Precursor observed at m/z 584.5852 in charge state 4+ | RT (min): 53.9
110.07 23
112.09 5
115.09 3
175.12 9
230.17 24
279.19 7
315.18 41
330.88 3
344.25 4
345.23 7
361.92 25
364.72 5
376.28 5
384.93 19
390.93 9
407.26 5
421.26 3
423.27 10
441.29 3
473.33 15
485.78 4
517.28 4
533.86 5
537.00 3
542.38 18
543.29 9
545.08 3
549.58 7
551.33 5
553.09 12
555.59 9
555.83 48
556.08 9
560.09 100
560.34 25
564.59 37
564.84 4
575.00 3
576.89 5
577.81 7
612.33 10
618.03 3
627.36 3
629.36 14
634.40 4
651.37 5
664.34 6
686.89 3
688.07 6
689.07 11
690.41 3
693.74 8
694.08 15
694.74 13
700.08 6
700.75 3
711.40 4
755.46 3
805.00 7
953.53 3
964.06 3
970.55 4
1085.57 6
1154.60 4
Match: [+229.1629]-RAGDVLEDS[+79.9663]PK[+229.1629]RPK[+229.1629] (0.99)
Elemental formula: C90[13C]12H175N25[15N]3O31P | Theoretical neutral mass: 2334.3029 Da | Precursor mass error: +3.7 ppm | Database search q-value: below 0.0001 | Protein's organism: Mus musculus | Precursor neutral mass: 2334.312 Da | Order not fixed by the main ion series: R1-D4, P10-R12
Interpreted peaks:
560.09	p-H3PO4⁴⁺
315.18	b4²⁺
361.92	y5³⁺
560.34	p-H3PO4⁴⁺+i
230.17	whole tag
542.38	y5²⁺
473.33	y2
629.36	b4
612.33	b4-NH3
543.29	b8²⁺
577.81	b9-H3PO4²⁺
805.00	y10-H3PO4²⁺
576.89	y6-H3PO4²⁺
376.28	y1
533.86	y5-NH3²⁺
364.72	b5²⁺
112.09	Imm-R-NH3
970.55	b7
634.40	y7-H3PO4²⁺
1154.60	b9-H3PO4
711.40	b5-NH3
485.78	b7²⁺
421.26	b6²⁺
755.46	y9-H3PO4²⁺
953.53	b7-NH3

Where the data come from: The sample is from Mus musculus. The proteins were cleaved with trypsin. Fragmentation method: HCD.